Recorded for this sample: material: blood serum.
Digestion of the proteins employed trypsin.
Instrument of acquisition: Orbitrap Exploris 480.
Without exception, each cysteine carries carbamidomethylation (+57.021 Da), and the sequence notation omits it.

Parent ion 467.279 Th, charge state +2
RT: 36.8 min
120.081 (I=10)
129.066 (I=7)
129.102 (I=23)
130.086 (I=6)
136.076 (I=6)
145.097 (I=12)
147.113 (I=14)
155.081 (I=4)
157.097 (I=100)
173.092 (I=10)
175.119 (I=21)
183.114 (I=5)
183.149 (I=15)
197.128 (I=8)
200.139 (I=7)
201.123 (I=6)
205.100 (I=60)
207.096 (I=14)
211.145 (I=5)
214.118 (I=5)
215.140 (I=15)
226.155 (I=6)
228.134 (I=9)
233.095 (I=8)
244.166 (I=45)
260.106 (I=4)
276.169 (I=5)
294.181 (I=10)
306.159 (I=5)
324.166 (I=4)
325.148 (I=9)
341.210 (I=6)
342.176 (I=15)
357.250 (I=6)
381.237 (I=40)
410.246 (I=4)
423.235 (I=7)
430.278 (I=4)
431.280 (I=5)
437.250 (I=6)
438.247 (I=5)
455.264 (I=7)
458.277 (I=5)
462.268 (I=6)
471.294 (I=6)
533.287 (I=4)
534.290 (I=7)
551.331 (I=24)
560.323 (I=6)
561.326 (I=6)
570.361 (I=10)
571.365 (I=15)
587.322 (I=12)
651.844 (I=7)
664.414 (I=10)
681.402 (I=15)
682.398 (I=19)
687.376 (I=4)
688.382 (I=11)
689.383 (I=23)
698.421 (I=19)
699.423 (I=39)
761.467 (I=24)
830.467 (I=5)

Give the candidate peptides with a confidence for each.
* ATPIKFTR [high, 99%]

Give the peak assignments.
- 175.12: y1
- 276.17: y2
- 423.24: y3
- 551.33: y4
- 664.41: y5
- 761.47: y6
- 381.24: y6^2
- 173.09: b2
- 155.08: b2-18
- 145.10: a2
- 458.28: parent-18^2
- 120.08: Imm-F